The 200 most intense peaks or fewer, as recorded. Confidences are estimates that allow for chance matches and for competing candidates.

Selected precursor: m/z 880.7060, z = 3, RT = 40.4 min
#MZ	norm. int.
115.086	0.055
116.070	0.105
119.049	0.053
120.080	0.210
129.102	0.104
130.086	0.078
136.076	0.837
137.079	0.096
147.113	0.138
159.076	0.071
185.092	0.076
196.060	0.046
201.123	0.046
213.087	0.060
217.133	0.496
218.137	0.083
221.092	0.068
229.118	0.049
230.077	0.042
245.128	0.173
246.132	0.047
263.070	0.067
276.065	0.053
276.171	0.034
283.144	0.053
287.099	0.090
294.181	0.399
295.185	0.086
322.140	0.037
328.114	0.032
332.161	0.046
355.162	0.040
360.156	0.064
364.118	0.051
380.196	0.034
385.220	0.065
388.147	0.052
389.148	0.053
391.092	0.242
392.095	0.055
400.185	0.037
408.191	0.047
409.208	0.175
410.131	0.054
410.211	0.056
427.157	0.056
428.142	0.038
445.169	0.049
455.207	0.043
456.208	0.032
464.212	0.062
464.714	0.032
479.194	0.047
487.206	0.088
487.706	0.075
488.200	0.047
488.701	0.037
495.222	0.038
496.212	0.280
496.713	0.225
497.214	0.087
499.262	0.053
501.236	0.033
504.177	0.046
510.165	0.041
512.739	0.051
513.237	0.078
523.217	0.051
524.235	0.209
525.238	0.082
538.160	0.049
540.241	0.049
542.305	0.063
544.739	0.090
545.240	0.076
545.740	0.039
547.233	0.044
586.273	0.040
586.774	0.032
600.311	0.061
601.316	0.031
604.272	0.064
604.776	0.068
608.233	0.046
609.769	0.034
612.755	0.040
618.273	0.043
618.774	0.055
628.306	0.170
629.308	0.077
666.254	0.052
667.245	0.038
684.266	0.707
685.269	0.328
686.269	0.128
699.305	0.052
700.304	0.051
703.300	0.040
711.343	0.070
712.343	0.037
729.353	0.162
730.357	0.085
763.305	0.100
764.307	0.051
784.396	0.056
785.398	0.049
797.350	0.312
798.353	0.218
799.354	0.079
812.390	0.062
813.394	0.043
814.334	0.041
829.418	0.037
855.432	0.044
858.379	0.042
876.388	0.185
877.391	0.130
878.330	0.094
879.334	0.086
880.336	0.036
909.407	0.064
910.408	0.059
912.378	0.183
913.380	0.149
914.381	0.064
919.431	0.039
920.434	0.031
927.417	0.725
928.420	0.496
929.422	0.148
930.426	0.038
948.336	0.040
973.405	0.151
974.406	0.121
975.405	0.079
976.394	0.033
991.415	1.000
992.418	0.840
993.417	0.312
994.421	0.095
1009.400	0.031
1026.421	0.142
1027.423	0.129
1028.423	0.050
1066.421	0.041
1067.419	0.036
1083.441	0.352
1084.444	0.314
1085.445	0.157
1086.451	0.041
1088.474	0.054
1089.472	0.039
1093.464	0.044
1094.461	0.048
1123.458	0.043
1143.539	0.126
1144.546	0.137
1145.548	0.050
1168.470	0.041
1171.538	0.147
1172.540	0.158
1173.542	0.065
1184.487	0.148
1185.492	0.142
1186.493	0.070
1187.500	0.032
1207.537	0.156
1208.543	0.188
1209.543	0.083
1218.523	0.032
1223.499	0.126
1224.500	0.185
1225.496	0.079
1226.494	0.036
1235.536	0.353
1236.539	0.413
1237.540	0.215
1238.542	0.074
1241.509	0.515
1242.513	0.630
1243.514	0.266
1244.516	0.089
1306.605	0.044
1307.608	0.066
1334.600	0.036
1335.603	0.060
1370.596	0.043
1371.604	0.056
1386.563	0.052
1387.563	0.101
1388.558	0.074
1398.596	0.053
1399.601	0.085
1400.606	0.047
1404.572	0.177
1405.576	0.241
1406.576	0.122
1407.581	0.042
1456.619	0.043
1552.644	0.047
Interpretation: IDRNETM(+15.99)DPFYGTGNDIC(+57.02)DDFK via the M+1 peak
Confidence: fairly high
Calculated mass: 2638.0952 Da; Bond coverage: 20 of 21; Precursor neutral mass: 2639.096 Da (M+1 peak); Order not fixed by the main ion series: I1-D2
Peak annotations: 120.080 Imm-F | 129.102 y1-H2O | 130.086 y1-NH3 | 136.076 Imm-Y | 137.079 Imm-Y 13C | 147.113 y1 | 159.076 int. GT | 185.092 int. DP-CO | 201.123 a2 | 213.087 int. DP | 217.133 int. PF-CO | 218.137 int. PF-CO 13C | 221.092 int. YG | 229.118 b2 | 230.077 int. ND | 245.128 int. PF | 246.132 int. PF 13C | 263.070 int. M(+15.99)D | 276.065 int. C(+57.02)D | 276.171 y2-H2O | 287.099 int. GND | 294.181 y2 | 295.185 y2 13C | 322.140 int. YGT | 360.156 int. DPF | 364.118 int. TM(+15.99)D | 385.220 b3 | 388.147 int. TGND | 389.148 int. DIC(+57.02) | 391.092 int. C(+57.02)DD | 392.095 int. C(+57.02)DD 13C | 400.185 int. GNDI | 408.191 int. PFY | 409.208 y3 | 410.211 y3 13C | 487.206 b8-H2O^2 | 487.706 b8-H2O^2 13C | 496.212 b8^2 | 496.713 b8^2 13C | 497.214 b8^2 13C2 | 499.262 b4 | 504.177 int. DIC(+57.02)D | 523.217 int. DPFY | 524.235 y4 | 525.238 y4 13C | 538.160 int. C(+57.02)DDF | 544.739 b9^2 | 545.240 b9^2 13C | 545.740 b9^2 13C2 | 600.311 a5 | 601.316 a5 13C | 618.273 b10^2 | 618.774 b10^2 13C | 628.306 b5 | 629.308 b5 13C | 666.254 y5-H2O | 667.245 y5-NH3 | 684.266 y5 | 685.269 y5 13C | 686.269 y5 13C2 | 711.343 b6-H2O | 712.343 b6-H2O 13C | 729.353 b6 | 730.357 b6 13C | 797.350 y6 | 798.353 y6 13C | 799.354 y6 13C2 | 812.390 b7-CH4SO | 813.394 b7-CH4SO 13C | 858.379 b7-H2O | 876.388 b7 | 877.391 b7 13C | 912.378 y7 | 913.380 y7 13C | 914.381 y7 13C2 | 927.417 b8-CH4SO | 928.420 b8-CH4SO 13C | 929.422 b8-CH4SO 13C2 | 930.426 b8-CH4SO 13C3 | 973.405 b8-H2O | 974.406 b8-H2O 13C | 975.405 b8-H2O 13C2 | 991.415 b8 | 992.418 b8 13C | 993.417 b8 13C2 | 994.421 b8 13C3 | 1009.400 y8-NH3 | 1026.421 y8 | 1027.423 y8 13C | 1028.423 y8 13C2 | 1066.421 y9-NH3 | 1067.419 y9-NH3 13C | 1083.441 y9 | 1084.444 y9 13C | 1085.445 y9 13C2 | 1086.451 y9 13C3 | 1088.474 b9 | 1089.472 b9 13C | 1171.538 b10-CH4SO | 1172.540 b10-CH4SO 13C | 1173.542 b10-CH4SO 13C2 | 1184.487 y10 | 1185.492 y10 13C | 1186.493 y10 13C2 | 1187.500 y10 13C3 | 1207.537 a10 | 1208.543 a10 13C | 1209.543 a10 13C2 | 1223.499 y11-H2O | 1224.500 y11-H2O 13C | 1225.496 y11-H2O 13C2 | 1226.494 y11-H2O 13C3 | 1235.536 b10 | 1236.539 b10 13C | 1237.540 b10 13C2 | 1238.542 b10 13C3 | 1241.509 y11 | 1242.513 y11 13C | 1243.514 y11 13C2 | 1244.516 y11 13C3 | 1334.600 b11-CH4SO | 1335.603 b11-CH4SO 13C | 1386.563 y12-H2O | 1387.563 y12-H2O 13C | 1388.558 y12-H2O 13C2 | 1398.596 b11 | 1399.601 b11 13C | 1400.606 b11 13C2 | 1404.572 y12 | 1405.576 y12 13C | 1406.576 y12 13C2 | 1407.581 y12 13C3

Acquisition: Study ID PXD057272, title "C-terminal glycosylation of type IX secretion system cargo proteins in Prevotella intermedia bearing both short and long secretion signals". The origin of the sample is Prevotella intermedia ATCC 25611 = DSM 20706. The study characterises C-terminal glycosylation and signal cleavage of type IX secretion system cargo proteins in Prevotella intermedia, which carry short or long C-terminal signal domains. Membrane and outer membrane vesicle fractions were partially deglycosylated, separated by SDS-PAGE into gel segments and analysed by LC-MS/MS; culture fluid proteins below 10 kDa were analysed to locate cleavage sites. Sample conditions: strain: ATCC 25611; medium: brain-heart infusion and tryptic soy broth with hemin, vitamin K and cysteine; time: 24 h growth. Proteolytic enzyme: trypsin. Instrument for these spectra: Orbitrap Fusion Lumos.